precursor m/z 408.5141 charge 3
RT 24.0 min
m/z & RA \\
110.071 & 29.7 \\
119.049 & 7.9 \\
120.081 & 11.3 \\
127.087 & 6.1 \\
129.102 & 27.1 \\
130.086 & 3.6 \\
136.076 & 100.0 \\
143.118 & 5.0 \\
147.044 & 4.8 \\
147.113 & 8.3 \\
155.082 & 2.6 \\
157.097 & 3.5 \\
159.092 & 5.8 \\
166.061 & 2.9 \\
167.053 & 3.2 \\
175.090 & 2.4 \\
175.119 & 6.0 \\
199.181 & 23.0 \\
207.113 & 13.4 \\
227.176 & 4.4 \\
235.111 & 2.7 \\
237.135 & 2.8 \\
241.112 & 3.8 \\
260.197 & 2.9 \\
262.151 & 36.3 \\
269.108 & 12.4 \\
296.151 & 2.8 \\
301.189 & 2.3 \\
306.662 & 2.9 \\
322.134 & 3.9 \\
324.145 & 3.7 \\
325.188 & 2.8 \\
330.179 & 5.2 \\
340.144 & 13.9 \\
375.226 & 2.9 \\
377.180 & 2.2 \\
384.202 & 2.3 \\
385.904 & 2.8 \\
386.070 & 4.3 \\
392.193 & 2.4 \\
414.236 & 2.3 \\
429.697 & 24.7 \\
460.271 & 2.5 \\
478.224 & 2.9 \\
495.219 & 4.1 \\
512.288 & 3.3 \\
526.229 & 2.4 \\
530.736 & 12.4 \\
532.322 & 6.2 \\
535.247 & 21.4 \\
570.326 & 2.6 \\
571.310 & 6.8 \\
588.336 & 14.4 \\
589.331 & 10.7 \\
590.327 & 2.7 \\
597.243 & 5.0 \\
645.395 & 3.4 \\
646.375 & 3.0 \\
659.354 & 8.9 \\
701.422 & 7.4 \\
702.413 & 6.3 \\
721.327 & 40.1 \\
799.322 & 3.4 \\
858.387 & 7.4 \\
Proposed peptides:
1. YAMHWGTDSR (0.99)
Formula: C53H74N16O16S
Monoisotopic mass: 1222.5189 Da
Error: +1.2 ppm
Matched intensity: 59%
Backbone bonds with an ion: 9 of 9
Termini: one end was not made by the enzyme
Residues the ladder does not order: none
Peak assignments: imm(H) at 110.071, imm(Y) at 136.076, imm(W) at 159.092, y1 at 175.119, a2 at 207.113, b2 at 235.111, int(MH-CO) at 241.112, y2 at 262.151, int(MH) at 269.108, int(HW-CO) at 296.151, int(HW) at 324.145, int(AMH) at 340.144, y3 at 377.180, y7²⁺ at 429.697, y4 at 478.224, y8²⁺ at 495.219, y9²⁺ at 530.736, y5 at 535.247, y6 at 721.327, y7 at 858.387

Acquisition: The specimen is from Mus musculus. Experimental condition: material: primary myoblasts; genotype: floxed control (Tnf flox); time: 2 days differentiation; extract: cytoplasmic protein fraction. Proteins were digested with trypsin. Acquisition details: instrument Orbitrap Exploris 480, fragmentation HCD.